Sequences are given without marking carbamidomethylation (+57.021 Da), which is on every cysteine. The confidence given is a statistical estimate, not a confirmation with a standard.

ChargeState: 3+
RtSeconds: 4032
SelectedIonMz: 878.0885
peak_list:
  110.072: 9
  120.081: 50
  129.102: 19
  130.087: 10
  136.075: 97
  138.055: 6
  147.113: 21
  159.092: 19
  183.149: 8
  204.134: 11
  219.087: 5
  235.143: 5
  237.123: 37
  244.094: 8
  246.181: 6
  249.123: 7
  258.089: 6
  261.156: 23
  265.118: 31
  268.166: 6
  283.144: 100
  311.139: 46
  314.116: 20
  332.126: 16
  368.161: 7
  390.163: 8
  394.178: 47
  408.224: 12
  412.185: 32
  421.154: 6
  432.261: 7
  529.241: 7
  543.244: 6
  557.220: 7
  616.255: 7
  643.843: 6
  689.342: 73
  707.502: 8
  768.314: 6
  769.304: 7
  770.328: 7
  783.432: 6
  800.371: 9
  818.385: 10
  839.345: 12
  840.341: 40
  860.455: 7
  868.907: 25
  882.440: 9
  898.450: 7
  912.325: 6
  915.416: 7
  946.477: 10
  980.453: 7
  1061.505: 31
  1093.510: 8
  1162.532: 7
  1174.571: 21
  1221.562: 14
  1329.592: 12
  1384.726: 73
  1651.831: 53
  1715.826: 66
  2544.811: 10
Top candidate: YFTYVNEPSM[Oxidation]PILDKEPCWVK
Certainty: 0.65
Alternative assignments: YFTYVNEP[Oxidation]SMPILDKEPCWVK - 0.30
Neutral mass: 2631.244 Da
Interpreted peaks, taking the likeliest candidate: F immonium = 120.081, y(1)-H2O = 129.102, y(1)-NH3 = 130.087, Y immonium = 136.075, y(1) = 147.113, W immonium = 159.092, internal TY-CO = 237.123, internal NE = 244.094, y(2) = 246.181, internal FT = 249.123, internal PC = 258.089, internal TY = 265.118, a(2) = 283.144, b(2) = 311.139, internal PSM[Oxidation]-H2O = 314.116, internal PSM[Oxidation] = 332.126, b(3)-H2O = 394.178, b(3) = 412.185, y(3) = 432.261, y(5) = 689.342, y(6)-H2O = 800.371, y(6) = 818.385, y(7) = 946.477, y(8) = 1061.505, y(9) = 1174.571, y(11) = 1384.726, y(14) = 1715.826

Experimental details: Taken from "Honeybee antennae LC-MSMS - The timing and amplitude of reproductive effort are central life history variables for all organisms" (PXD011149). The sample was sourced from Apis mellifera. The study asks why honey bees selected for royal jelly production raise far more queens, focusing on sensory differences in nurse bees. Antennal proteomes of nurse bees from unselected Italian bees and royal jelly bees (3 colonies each) were compared by label-free quantification. Nurse bee antennae homogenized in liquid nitrogen, urea/thiourea/CHAPS lysis, trypsin digestion, high pH reversed-phase fractionation into 7 fractions; nano-LC-MS/MS on Q Exactive HF with EASY-nLC 1200; label-free quantification in PEAKS. Enzyme: trypsin.